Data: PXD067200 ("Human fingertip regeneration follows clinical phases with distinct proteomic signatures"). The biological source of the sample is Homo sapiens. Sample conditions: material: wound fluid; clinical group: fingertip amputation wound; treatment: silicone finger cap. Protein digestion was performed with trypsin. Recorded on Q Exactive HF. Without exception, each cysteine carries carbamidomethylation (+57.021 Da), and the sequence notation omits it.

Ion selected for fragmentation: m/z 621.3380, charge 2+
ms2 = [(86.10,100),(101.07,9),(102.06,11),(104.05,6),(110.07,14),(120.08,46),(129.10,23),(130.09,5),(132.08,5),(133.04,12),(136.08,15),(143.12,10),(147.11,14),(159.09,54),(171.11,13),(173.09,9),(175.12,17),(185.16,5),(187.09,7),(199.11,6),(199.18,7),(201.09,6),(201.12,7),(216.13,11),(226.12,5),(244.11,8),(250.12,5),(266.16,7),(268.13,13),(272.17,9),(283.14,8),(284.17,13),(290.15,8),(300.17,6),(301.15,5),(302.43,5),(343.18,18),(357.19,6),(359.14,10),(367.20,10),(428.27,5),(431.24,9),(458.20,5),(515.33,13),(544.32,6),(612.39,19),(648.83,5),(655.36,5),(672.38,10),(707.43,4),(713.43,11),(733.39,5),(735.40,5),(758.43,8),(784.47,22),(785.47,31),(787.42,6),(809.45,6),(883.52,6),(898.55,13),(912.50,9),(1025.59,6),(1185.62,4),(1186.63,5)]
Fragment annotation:
  86.10 imm. L/I
  784.47 y7
  612.39 y5
  175.12 y1
  515.33 y4
  171.11 a2
  133.04 imm. C(cam)
  713.43 y6
  359.14 b3
  101.07 imm. Q
  199.11 b2
  883.52 y8
  458.20 b4
Proposed peptide: (+27.99)-GLCVATPVQLR
Confidence: good
Molecular formula: C53H92N16O16S | Neutral mass: 1240.661 Da